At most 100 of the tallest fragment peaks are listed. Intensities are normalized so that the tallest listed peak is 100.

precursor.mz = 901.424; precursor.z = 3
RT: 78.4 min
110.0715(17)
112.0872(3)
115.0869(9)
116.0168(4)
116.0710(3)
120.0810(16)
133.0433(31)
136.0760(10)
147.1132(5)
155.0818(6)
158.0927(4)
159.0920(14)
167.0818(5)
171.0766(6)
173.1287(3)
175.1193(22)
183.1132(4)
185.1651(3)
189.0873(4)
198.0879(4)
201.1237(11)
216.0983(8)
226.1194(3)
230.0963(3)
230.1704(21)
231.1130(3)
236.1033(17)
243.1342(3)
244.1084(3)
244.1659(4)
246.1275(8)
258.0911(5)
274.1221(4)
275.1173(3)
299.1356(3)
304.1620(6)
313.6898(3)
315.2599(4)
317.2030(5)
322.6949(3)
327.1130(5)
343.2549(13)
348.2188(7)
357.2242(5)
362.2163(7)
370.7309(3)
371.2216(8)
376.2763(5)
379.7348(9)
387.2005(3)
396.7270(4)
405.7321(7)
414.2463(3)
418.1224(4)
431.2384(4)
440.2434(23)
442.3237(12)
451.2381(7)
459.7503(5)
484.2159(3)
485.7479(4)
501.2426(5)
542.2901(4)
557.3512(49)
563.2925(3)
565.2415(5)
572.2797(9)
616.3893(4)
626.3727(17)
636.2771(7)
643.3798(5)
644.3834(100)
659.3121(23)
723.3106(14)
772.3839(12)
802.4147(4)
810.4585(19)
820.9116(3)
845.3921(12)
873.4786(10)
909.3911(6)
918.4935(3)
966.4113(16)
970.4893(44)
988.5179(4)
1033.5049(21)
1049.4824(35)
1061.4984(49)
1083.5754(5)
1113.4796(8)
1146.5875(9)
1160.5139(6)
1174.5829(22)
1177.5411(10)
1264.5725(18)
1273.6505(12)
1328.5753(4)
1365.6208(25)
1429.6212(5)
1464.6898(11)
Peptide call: [TMT6plex]-LVDSPC[Carbamidomethyl]C[Carbamidomethyl]IVTSQFGWSANM[Oxidation]ER
Assignment confidence: 99%
Modified residues: a TMT 6/10/11-plex tag on the N-terminus, carbamidomethylation on C6, carbamidomethylation on C7 and oxidation on M19
Formula: C112[13C]4H181N30[15N]O37S3
Share of listed intensity explained: 62%
Cleavages seen: 16 of 20
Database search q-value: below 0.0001
Observed mass: 2701.250 Da
Residues whose order the peaks leave open: P5-C7, S11-Q12, N18-M19
Annotated peaks: 112.0872 = immonium R-NH3; 120.0810 = immonium F; 133.0433 = immonium C(cam); 158.0927 = y1-NH3; 159.0920 = immonium W; 175.1193 = y1; 230.1704 = tag ion; 274.1221 = y4-H2O^2+; 304.1620 = y2; 315.2599 = a1; 343.2549 = b1; 387.2005 = y3-CH4SO; 418.1224 = int(PC[Carbamidomethyl]C[Carbamidomethyl]); 442.3237 = b2; 501.2426 = y4-CH4SO; 557.3512 = b3; 565.2415 = y4; 572.2797 = y5-CH4SO; 616.3893 = a4; 626.3727 = b4-H2O; 636.2771 = y5; 644.3834 = b4; 659.3121 = y6-CH4SO; 723.3106 = y6; 845.3921 = y7-CH4SO; 909.3911 = y7; 966.4113 = y8; 1033.5049 = a7; 1049.4824 = y9-CH4SO; 1061.4984 = b7; 1113.4796 = y9; 1146.5875 = a8; 1174.5829 = b8; 1177.5411 = y10-CH4SO; 1264.5725 = y11-CH4SO; 1273.6505 = b9; 1328.5753 = y11; 1365.6208 = y12-CH4SO; 1429.6212 = y12; 1464.6898 = y13-CH4SO

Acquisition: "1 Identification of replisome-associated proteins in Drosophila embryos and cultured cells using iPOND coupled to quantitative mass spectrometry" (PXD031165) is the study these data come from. The origin of the sample is Drosophila melanogaster. Conditions of this sample: extract: iPOND streptavidin pull-down of EdU-labelled nascent chromatin; multiplexed conditions: EdU pulse and thymidine chase replicates. Protein cleavage by trypsin. The fragmentation method was HCD.